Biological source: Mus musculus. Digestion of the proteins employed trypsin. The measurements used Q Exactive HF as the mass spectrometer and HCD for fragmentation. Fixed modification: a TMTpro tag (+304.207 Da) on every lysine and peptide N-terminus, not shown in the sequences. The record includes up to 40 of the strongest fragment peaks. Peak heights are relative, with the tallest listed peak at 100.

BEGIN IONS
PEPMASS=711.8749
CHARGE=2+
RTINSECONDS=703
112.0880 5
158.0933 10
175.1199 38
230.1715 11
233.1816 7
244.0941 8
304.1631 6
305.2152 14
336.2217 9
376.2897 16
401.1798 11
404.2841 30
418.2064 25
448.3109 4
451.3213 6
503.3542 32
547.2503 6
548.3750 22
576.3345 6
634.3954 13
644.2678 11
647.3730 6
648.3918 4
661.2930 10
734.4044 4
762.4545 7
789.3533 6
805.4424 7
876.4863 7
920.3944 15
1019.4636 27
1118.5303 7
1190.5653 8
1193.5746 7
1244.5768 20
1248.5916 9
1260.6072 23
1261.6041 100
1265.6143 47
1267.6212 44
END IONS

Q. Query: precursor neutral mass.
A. 1421.735 Da = 2 × (m/z − 1.00728).

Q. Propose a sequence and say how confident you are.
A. {"VVMQNENER": "99%"}

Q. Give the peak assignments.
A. y1 at 175.1199; b2 at 503.3542; b1 at 404.2841; y8 at 1019.4636; y3 at 418.2064; a1 at 376.2897; y7 at 920.3944; cleaved tag at 305.2152; b3 at 634.3954; y3-NH3 at 401.1798; y5-NH3 at 644.2678; y5 at 661.2930; y1-NH3 at 158.0933; internal NE at 244.0941; b4 at 762.4545; y2 at 304.1631; y4 at 547.2503; y6 at 789.3533; Imm-R-NH3 at 112.0880

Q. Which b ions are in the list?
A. b1, b2, b3 and b4.

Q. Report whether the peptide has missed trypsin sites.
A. No site was missed.

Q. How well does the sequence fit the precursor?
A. Calculated m/z 711.8702 implies an error of +6.7 ppm.

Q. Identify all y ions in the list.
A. y1, y2, y3, y4, y5, y6, y7 and y8.